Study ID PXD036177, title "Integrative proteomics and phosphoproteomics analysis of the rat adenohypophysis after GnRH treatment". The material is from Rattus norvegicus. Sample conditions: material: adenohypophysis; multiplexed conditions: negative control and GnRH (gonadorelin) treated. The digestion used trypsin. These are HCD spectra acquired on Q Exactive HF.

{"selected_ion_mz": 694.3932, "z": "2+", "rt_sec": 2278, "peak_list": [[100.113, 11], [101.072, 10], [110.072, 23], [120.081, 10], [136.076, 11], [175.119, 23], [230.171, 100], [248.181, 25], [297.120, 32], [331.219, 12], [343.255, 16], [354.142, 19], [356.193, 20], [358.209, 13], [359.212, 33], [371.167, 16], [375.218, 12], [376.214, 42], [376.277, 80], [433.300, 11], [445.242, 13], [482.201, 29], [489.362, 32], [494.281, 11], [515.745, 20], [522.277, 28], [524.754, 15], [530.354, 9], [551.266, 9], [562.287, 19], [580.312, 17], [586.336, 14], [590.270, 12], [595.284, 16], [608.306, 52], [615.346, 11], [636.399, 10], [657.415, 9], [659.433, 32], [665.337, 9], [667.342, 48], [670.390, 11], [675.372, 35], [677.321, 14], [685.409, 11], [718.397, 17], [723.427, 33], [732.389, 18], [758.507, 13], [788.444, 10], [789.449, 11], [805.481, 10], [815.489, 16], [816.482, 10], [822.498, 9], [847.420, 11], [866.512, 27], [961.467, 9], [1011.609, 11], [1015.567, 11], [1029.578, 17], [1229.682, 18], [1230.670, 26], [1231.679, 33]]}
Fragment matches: 175.12 (y1), 670.39 (y6), 866.51 (y8), 1029.58 (y9), 359.21 (b1), 522.28 (b2), 718.40 (b4), 1015.57 (b7), 356.19 (y3-NH3), 331.22 (a1), 494.28 (a2), 136.08 (imm(Y)), 230.17 (tag ion)
Candidates:
- (tmt)-EYPVPSLPTR (prob. 0.99)
Modifications: a TMT 6/10/11-plex tag on the N-terminus; Protein match: Hematopoietic lineage cell-specific protein (Hcls1, Q68FX4); Protein positions: 322-331; Protein's organism: Rattus norvegicus